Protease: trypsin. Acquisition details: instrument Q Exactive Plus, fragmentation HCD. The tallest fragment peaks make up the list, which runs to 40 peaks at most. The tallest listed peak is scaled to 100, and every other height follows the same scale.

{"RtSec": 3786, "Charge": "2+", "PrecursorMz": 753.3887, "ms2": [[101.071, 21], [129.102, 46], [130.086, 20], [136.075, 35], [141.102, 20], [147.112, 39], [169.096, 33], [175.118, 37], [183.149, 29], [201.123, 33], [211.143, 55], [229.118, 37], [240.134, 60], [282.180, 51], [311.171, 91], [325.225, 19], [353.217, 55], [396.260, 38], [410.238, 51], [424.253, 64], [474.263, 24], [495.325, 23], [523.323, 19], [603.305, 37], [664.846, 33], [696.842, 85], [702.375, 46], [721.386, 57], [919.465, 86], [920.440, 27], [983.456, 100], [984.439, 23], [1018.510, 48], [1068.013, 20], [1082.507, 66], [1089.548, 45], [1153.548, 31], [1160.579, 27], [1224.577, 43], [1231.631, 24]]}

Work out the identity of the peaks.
{"y(1) +K": 147.112, "y(9)": 983.456, "y(10) +V": 1082.507, "y(11) +A": 1153.548, "y(12) +A": 1224.577, "y(14)^2 +PA": 696.842, "b(2) +LP": 211.143, "b(3) +A": 282.180, "b(4) +A": 353.217, "b(5) +A": 424.253, "b(6) +V": 523.323, "y(1)-18": 129.102, "y(1)-17": 130.086, "y(11)-64": 1089.548, "y(13)-64": 1231.631, "y(14)-64^2": 664.846, "a(2)": 183.149, "a(5)": 396.260, "a(6)": 495.325, "p-64^2": 721.386, "int(PAA)": 240.134, "int(PAAA)": 311.171, "int(PAAAV)": 410.238}

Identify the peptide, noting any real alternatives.
LPAAAVGDM(+15.99)VM(+15.99)ATVK (secure)

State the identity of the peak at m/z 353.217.
m/z 353.217 is assigned as b(4), that is, the first 4 residues (LPAA), charge 1+.